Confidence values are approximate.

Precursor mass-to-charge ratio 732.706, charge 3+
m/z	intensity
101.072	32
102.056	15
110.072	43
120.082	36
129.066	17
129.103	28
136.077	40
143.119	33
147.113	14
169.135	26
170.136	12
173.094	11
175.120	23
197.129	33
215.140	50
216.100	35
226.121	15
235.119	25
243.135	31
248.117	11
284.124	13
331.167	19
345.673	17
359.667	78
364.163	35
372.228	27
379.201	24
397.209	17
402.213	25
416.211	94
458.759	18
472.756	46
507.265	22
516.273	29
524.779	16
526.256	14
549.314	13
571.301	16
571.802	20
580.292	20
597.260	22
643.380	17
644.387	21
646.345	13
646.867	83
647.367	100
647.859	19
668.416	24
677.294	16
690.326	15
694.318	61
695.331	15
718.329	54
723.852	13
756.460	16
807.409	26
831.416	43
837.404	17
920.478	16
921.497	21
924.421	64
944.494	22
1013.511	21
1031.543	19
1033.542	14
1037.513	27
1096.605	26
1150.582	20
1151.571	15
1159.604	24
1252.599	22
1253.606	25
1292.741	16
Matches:
- [Gln->pyro-Glu]-QRPSHELLSQLSFDQHYK - near certain, 99%
Modified residues: cyclisation to pyroglutamate on the N-terminus | Elemental formula: C98H146N28O30 | Explained intensity: 44% | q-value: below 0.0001 | Protein match: [Pyruvate dehydrogenase (acetyl-transferring)] kinase 1, mitochondrial (PKP1, P40530) | Residues: 19-36 | Organism: Saccharomyces cerevisiae | Observed mass: 2195.096 Da
Fragment matches: y1 at 147.11 | y5 at 690.33 | y6 at 837.40 | y7 at 924.42 | y8 at 1037.51 | y10 at 1252.60 | b6 at 718.33 | b6++ at 359.67 | b7 at 831.42 | b7++ at 416.21 | b8 at 944.49 | b8++ at 472.76 | b9 at 1031.54 | b9++ at 516.27 | b10 at 1159.60 | b10++ at 580.29 | y1-H2O at 129.10 | b9-H2O at 1013.51 | b9-H2O++ at 507.27 | b10-H2O++ at 571.30 | imm(Q) at 101.07 | imm(E) at 102.06 | imm(H) at 110.07 | imm(F) at 120.08 | imm(Y) at 136.08 | b10-H2O++ isotope at 571.80 | y10 isotope at 1253.61

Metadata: The sample was taken from Saccharomyces cerevisiae. Protein digestion was performed with trypsin. Precursors were fragmented using HCD.